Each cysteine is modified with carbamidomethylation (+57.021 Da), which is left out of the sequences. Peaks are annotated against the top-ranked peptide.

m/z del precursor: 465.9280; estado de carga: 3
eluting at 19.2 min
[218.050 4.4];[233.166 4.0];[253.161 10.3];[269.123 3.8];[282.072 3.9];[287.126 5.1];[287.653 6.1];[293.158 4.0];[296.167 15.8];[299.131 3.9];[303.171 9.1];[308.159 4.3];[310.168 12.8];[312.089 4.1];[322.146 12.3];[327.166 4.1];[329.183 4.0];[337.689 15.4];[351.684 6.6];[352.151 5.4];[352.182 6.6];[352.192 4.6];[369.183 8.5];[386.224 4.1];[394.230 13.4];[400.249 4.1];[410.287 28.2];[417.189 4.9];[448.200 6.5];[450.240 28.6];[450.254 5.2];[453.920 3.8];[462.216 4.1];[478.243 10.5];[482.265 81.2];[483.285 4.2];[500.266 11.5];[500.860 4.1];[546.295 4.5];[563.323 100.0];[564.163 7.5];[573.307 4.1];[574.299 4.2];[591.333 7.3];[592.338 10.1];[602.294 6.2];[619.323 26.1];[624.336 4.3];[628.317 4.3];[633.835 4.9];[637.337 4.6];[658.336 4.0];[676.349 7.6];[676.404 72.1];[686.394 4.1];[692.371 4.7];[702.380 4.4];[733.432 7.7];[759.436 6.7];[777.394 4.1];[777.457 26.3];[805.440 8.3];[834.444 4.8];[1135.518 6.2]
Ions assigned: b2-NH3 at 253.161, y2 at 303.171, b5^2 at 310.168, b6-H2O^2 at 351.684, internal HTL at 352.192, internal RPD at 369.183, y3 at 450.240, b4 at 482.265, y4-NH3 at 546.295, y4 at 563.323, a5 at 591.333, b5-NH3 at 602.294, b5 at 619.323, y5 at 676.404, y6-H2O at 759.436, y6 at 777.457
Peptide call: IRPDHTLLFQR [99%]
Chemical formula: C63H102N20O16
Theoretical neutral mass: 1394.7783 Da
Precursor error: -11.5 ppm
Explained intensity: 57%
Cleavages seen: 6 of 10
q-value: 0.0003
Order not shown by the fragments: I1-D4, Q10-R11

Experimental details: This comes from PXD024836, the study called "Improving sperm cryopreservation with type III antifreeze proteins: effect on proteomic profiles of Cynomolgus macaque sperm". Recorded for this sample: organism: Macaca fascicularis; material: sperm. Protein cleavage by trypsin. Acquisition instrument: timsTOF Pro.